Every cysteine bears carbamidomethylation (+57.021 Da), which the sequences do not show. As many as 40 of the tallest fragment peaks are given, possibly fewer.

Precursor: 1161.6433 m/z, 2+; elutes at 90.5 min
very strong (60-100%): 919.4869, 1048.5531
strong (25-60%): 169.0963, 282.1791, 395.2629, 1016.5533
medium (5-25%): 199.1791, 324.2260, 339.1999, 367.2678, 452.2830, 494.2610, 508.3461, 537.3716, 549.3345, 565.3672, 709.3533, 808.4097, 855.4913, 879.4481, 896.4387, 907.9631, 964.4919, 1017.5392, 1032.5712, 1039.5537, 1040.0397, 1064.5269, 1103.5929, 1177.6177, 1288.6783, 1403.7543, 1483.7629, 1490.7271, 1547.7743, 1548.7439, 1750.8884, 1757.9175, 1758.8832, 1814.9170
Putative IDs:
#1 LLPALGPLGSDGQALPLSQSM(+15.99)LK - 99%
Modified residues: oxidation on M21; Monoisotopic mass: 2321.2665 Da; Intensity explained: 83%; Bonds covered: 13 of 22; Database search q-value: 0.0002; Source protein: non-specific serine/threonine protein kinase (AXG93_2587s1380, A0A176WSA1); Residues: 77-99; Protein's organism: Marchantia polymorpha; Neutral mass: 2321.272 Da; Stretches of unproven order: P7-L8, S10-D11, G12-Q13, P16-L17, S18-Q19, S20-K23
Fragment assignments: 169.10 internal PA, 199.18 a2, 282.18 internal LPA, 324.23 b3, 339.20 internal PALG, 367.27 a4, 395.26 b4, 494.26 y4, 508.35 b5, 537.37 a6, 549.33 internal PALGPL, 565.37 b6, 709.35 y6, 855.49 y8-CH4SO, 879.45 y17++, 907.96 y18++, 919.49 y8, 1016.55 y21-CH4SO++, 1032.57 y9, 1039.55 y21-H2O++, 1040.04 y21-NH3++, 1048.55 y21++, 1103.59 y10, 1288.68 y12, 1483.76 y15-CH4SO, 1490.73 y14, 1547.77 y15, 1757.92 y17, 1814.92 y18

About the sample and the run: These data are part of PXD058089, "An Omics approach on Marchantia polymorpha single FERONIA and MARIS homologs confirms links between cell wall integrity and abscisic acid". The sample comes from Marchantia polymorpha. Conditions of this sample: run type: fraction series; material: thallus with rhizoids; pooled conditions: Tak-1, Tak-2, Mpfer-1, Mpmri-1; extract: strong cation exchange fractionation; fraction: SCX fraction 6. enzyme=trypsin. Fragmentation: HCD; instrument: Q Exactive Plus.